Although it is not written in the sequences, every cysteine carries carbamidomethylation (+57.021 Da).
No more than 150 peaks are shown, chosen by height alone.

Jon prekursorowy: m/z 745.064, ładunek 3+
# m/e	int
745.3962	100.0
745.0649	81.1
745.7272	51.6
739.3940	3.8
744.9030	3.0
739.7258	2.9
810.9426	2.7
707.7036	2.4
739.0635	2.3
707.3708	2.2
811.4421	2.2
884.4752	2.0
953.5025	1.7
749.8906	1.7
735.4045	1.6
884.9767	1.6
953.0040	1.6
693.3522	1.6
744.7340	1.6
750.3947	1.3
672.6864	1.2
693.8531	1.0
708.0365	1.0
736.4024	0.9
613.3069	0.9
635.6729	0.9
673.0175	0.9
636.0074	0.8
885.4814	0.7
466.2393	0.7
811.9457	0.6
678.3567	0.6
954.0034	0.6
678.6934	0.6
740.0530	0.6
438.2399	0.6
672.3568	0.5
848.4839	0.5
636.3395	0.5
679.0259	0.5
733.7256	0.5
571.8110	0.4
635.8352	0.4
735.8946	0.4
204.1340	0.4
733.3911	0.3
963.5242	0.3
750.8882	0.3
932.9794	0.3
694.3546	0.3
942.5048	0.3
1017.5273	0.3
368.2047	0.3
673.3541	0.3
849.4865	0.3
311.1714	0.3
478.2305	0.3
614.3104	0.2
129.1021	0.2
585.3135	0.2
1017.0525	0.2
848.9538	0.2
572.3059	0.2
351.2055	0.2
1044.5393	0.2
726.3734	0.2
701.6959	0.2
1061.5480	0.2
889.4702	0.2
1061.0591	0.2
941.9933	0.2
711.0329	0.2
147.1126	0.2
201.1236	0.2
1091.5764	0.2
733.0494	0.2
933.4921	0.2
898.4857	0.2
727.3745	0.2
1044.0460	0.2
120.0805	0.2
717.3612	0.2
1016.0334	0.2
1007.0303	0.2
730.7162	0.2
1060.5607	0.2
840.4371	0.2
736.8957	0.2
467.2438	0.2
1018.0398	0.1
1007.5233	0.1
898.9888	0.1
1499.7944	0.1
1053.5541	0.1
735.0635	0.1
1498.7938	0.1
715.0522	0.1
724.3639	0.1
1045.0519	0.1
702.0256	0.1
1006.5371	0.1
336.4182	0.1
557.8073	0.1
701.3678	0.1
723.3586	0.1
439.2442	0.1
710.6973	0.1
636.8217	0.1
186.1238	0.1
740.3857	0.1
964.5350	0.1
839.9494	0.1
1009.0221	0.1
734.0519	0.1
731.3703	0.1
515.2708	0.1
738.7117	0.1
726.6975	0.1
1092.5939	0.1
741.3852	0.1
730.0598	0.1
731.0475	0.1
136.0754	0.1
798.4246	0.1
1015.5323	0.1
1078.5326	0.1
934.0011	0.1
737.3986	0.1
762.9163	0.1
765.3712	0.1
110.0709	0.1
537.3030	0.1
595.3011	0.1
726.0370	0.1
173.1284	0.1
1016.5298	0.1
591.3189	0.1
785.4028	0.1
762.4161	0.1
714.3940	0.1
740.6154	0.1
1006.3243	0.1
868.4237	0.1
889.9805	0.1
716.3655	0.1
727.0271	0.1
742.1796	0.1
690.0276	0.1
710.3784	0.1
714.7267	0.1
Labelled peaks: 147.1126 [y1]; 204.1340 [y2]; 351.2055 [y3]; 438.2399 [y4]; 537.3030 [y5]; 735.4045 [y7]; 368.2047 [y7++]; 848.4839 [y8]; 963.5242 [y9]; 1091.5764 [y10]; 762.4161 [y13++]; 810.9426 [y14++]; 884.4752 [y15++]; 953.0040 [y16++]; 635.6729 [y16+++]; 1017.0525 [y17++]; 678.3567 [y17+++]; 1060.5607 [y18++]; 707.3708 [y18+++]; 201.1236 [b2]; 466.2393 [b4]; 613.3069 [b5]; 515.2708 [b8++]; 571.8110 [b9++]; 635.8352 [b10++]; 693.3522 [b11++]; 1498.7938 [b12]; 749.8906 [b12++]; 798.4246 [b13++]; 848.9538 [b14++]; 898.4857 [b15++]; 941.9933 [b16++]; 1015.5323 [b17++]; 1044.0460 [b18++]; 129.1021 [y1-H2O]; 186.1238 [y2-H2O]; 311.1714 [b3-H2O]; 595.3011 [b5-H2O]; 839.9494 [b14-H2O++]; 840.4371 [b14-NH3++]; 889.4702 [b15-H2O++]; 932.9794 [b16-H2O++]; 1006.5371 [b17-H2O++]; 173.1284 [a2]; 585.3135 [a5]; 739.0635 [p-H2O+++]; 739.3940 [p-NH3+++]; 745.0649 [p+++]; 110.0709 [imm. H]; 120.0805 [imm. F]; 136.0754 [imm. Y]; 439.2442 [y4 M+1]; 467.2438 [b4 M+1]; 614.3104 [b5 M+1]; 636.0074 [y16+++ M+1]; 636.3395 [y16+++ M+2]; 678.6934 [y17+++ M+1]; 679.0259 [y17+++ M+2]; 693.8531 [b11++ M+1]; 694.3546 [b11++ M+2]; 707.7036 [y18+++ M+1]; 708.0365 [y18+++ M+2]; 736.4024 [y7 M+1]; 739.7258 [p-NH3+++ M+1]; 745.3962 [p+++ M+1]; 745.7272 [p+++ M+2]; 750.3947 [b12++ M+1]; 762.9163 [y13++ M+1]; 811.4421 [y14++ M+1]; 811.9457 [y14++ M+2]; 849.4865 [y8 M+1]; 884.9767 [y15++ M+1]; 885.4814 [y15++ M+2]; 898.9888 [b15++ M+1]; 953.5025 [y16++ M+1]; 954.0034 [y16++ M+2]; 964.5350 [y9 M+1]; 1007.0303 [b17-H2O++ M+1]; 1007.5233 [b17-H2O++ M+2]; 1016.0334 [b17++ M+1]; 1016.5298 [b17++ M+2]; 1044.5393 [b18++ M+1]; 1061.0591 [y18++ M+1]; 1499.7944 [b12 M+1]
Potential peptides:
1) ISQHFPRYLQDLPTVSFGK (99%)
Modifications: none; Molecular formula: C104H157N27O28; Intensity explained: 94%; Residues whose order the peaks leave open: R7-Y8

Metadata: The sample: run type: standard. For these spectra the fragmentation method was HCD. The peptides are synthetic standards.